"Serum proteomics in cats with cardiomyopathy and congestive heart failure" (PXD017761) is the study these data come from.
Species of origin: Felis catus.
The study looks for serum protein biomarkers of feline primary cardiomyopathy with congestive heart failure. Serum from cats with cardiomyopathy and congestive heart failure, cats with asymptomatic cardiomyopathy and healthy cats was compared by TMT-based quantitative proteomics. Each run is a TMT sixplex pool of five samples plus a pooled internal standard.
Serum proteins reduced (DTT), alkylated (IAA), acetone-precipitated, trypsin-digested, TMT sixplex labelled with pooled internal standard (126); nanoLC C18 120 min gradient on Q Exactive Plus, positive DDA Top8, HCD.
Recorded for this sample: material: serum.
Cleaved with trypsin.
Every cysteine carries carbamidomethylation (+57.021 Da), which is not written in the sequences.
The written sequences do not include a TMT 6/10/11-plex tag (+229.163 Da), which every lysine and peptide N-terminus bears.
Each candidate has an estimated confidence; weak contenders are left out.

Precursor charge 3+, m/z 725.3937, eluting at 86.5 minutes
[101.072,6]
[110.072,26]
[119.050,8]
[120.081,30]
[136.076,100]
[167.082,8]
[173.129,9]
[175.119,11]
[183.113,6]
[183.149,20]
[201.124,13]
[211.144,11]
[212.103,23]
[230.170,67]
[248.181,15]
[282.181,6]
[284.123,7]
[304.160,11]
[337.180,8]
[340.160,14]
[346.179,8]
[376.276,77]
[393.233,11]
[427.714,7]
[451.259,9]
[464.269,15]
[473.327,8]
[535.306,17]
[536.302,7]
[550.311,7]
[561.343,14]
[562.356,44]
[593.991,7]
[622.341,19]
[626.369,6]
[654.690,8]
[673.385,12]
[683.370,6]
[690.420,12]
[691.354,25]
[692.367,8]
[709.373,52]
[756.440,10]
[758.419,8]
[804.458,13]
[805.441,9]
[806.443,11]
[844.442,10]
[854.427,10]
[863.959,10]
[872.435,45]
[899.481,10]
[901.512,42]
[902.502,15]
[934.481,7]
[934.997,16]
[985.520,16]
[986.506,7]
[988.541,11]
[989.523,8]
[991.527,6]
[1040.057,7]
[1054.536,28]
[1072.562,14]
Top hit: YAASSYLSLSPNQWK via the M+1 peak
Confidence in the match: fairly confident
Lower-ranked matches: n/a
Modifications: only the fixed ones
Chemical formula: C95[13C]8H155N21[15N]2O28
Theoretical neutral mass: 2172.1621 Da
Intensity explained: 64%
Peak assignments: immonium Y 136.076, y_1 376.276, cleaved tag 230.170, b_5 709.373, b_6 872.435, y_2 562.356, y_5 901.512, b_8-H2O 1054.536, int(PN) 212.103, b_4 622.341, b_3 535.306, b_7 985.520, b_2 464.269, b_8 1072.562, int(PNQ) 340.160, int(LS) 201.124, y_4 804.458, y_3 690.420, y_3-NH3 673.385, y_6 988.541, b_1 393.233, a_6 844.442, b_6-H2O 854.427, int(LS-CO) 173.129, y_5++ 451.259, immonium Q 101.072, int(LS-H2O) 183.113